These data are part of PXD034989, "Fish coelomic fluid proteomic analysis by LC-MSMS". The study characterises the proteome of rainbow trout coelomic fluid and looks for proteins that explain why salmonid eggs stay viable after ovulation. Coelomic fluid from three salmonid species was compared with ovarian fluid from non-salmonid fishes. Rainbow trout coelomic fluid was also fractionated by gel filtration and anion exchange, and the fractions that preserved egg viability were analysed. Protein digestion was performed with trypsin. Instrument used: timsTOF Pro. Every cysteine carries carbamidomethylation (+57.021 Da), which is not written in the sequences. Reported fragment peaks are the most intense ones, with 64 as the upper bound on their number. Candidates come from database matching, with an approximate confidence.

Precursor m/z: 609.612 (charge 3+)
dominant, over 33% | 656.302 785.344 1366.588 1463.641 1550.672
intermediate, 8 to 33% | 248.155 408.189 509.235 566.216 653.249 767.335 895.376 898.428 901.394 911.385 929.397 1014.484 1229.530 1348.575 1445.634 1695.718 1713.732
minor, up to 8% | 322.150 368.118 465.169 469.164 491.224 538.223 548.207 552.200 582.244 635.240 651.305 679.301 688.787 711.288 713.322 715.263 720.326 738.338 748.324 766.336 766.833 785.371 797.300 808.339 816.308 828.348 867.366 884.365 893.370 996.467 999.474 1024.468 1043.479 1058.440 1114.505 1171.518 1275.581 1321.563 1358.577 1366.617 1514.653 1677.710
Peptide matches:
1. LYSPHDDTIEFTCTK, probability 99%
Monoisotopic mass: 1825.8193 Da; Cleavages seen: 12 of 14; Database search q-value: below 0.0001; Measured neutral mass: 1825.814 Da
Matched peaks: 1366.588 is y11, 785.344 is y6, 1463.641 is y12, 656.302 is y5, 1550.672 is y13, 509.235 is y4, 929.397 is b8, 1713.732 is y14, 767.335 is y6-H2O, 911.385 is b8-H2O, 408.189 is y3, 1229.530 is y10, 1348.575 is y11-H2O, 1445.634 is y12-H2O, 1695.718 is y14-H2O, 898.428 is y7, 901.394 is a8, 566.216 is int(PHDDT), 766.833 is y13-H2O^2, 1114.505 is y9, 465.169 is int(PHDD), 828.348 is b7, 999.474 is y8, 1024.468 is b9-H2O, 1171.518 is b10, 368.118 is int(HDD), 322.150 is int(SPH), 469.164 is int(HDDT), 491.224 is y4-H2O, 713.322 is b6, 679.301 is int(PHDDTI)